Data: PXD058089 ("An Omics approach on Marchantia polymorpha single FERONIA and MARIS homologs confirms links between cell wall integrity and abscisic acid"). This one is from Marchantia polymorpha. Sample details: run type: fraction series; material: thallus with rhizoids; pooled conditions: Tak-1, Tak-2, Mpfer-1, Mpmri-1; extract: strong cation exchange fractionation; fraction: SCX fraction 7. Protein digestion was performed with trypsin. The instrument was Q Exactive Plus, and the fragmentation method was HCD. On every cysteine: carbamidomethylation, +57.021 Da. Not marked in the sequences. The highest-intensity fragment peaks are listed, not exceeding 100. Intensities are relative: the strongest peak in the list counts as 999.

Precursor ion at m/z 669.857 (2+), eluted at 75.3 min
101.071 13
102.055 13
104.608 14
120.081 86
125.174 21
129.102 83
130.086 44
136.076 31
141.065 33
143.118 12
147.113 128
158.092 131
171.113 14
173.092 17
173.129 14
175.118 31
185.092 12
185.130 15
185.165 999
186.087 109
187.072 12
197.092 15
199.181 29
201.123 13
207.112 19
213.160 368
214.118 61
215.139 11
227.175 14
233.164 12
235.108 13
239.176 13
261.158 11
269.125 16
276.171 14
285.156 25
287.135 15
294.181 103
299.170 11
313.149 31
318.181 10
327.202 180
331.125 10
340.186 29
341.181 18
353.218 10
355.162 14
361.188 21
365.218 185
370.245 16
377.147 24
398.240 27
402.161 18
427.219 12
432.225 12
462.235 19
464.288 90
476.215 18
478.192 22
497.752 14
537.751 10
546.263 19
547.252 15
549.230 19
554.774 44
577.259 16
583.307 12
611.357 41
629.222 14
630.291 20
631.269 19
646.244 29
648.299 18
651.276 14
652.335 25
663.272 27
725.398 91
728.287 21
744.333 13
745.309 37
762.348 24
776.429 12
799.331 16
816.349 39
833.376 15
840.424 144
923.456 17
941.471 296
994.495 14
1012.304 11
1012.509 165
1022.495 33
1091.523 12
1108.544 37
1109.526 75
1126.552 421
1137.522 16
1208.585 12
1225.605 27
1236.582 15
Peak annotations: 120.08 is imm F, 129.10 is y1-H2O, 130.09 is y1-NH3, 143.12 is int VA-CO, 147.11 is y1, 158.09 is int NA-CO, 171.11 is int VA, 173.09 is int AT, 185.17 is a2, 186.09 is int NA, 213.16 is b2, 214.12 is int VN, 269.13 is int NAT-H2O, 276.17 is y2-H2O, 285.16 is int VNA, 287.14 is int NAT, 294.18 is y2, 318.18 is int FVA, 327.20 is b3, 331.13 is int TDN, 361.19 is int NFV, 365.22 is y3, 370.25 is a4, 377.15 is int DNF, 398.24 is b4, 402.16 is int NATD, 432.23 is int NFVA, 462.24 is y8-H2O²⁺, 464.29 is y4, 476.22 is int DNFV, 478.19 is int TDNF, 497.75 is y9-H2O²⁺, 554.77 is y10-H2O²⁺, 611.36 is y5, 725.40 is y6, 840.42 is y7, 923.46 is y8-H2O, 941.47 is y8, 994.50 is y9-H2O, 1012.51 is y9, 1108.54 is y10-H2O, 1109.53 is y10-NH3, 1126.55 is y10, 1208.59 is y11-NH3
Likeliest peptide: LVNATDNFVAFK
Probability: 99%
Elemental formula: C62H95N15O18
Explained intensity: 80%
Backbone bonds with an ion: 10 of 11
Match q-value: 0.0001
Observed mass: 1337.699 Da
Order taken from the database: L1-V2